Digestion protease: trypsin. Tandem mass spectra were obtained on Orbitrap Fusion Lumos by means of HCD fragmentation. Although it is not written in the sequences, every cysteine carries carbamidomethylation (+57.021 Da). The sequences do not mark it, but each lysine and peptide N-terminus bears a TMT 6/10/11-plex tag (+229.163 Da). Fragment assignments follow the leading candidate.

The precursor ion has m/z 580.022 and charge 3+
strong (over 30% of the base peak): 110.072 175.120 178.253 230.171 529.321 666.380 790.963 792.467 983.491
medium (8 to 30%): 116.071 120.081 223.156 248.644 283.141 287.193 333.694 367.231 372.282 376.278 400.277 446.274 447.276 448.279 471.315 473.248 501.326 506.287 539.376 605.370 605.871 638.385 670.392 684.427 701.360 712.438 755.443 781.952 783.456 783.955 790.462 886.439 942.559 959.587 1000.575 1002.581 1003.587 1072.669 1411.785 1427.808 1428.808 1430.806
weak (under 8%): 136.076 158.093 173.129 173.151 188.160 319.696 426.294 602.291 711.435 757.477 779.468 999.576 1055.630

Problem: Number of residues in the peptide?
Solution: 11 residues long.

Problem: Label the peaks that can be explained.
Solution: y1 = 175.120, y6 = 959.587, y7 = 1072.669, y8++ = 605.370, b1 = 287.193, b2 = 400.277, b3 = 529.321, b4 = 666.380, b4++ = 333.694, b5 = 779.468, y1-NH3 = 158.093, y4-NH3 = 757.477, y6-NH3 = 942.559, a2 = 372.282, a3 = 501.326, a4 = 638.385, Imm-H = 110.072, intact tag = 230.171, y8++ 13C = 605.871

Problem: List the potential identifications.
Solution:
1) GIEHIGQELKR (0.99)